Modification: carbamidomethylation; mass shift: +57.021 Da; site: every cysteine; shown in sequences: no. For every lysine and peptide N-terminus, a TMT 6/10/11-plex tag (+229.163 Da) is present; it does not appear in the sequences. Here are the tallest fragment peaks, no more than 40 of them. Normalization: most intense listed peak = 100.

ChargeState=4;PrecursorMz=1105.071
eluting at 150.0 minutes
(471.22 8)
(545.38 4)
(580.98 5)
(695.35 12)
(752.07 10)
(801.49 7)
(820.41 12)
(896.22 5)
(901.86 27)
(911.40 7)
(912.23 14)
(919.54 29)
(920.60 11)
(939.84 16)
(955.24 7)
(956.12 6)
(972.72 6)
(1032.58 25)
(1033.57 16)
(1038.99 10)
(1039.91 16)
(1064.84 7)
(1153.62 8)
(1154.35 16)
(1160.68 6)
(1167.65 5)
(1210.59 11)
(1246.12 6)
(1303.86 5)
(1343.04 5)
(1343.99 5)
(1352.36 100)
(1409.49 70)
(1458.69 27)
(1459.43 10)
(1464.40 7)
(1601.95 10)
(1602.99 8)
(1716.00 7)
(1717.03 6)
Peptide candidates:
  TDCTLVIGANDIVNPDALDNPASPIANM[+15.9949]PVIHAWEAK	0.90
PTMs: oxidation on M28
Elemental formula: C188[13C]8H312N48[15N]2O61S2
Calculated mass: 4416.2500 Da
Intensity explained: 49%
Cleavages seen: 13 of 36
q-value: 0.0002
Order taken from the database: T1-L5, N10-D11, P15-L18, D19-N20, P21-A22, P24-K37
Explained peaks:
b6 919.54
y25^2 1458.69
y23^3 901.86
b7 1032.58
b7 M+1 1033.57
y24^3 939.84
b5 820.41
b11^2 695.35
y20^2 or b21-H2O^2 1210.59
b6 M+1 920.60
y17^2 1038.99
b13 1601.95
b12^2 752.07
y19^2 1153.62
b13 M+1 1602.99
y14^2 911.40
b14 1716.00
y15^2 955.24
b14 M+1 1717.03
b9 1160.68
y25^3 972.72
b9^2 580.98
b8^2 545.38

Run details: This one is from Paratrimastix pyriformis. Experimental condition: material: cells; tmt channels: differential centrifugation subcellular fractions (LOPIT). The enzyme used for digestion was trypsin. These are CID spectra acquired on Orbitrap Fusion. Fragment tolerance: 0.5 m/z.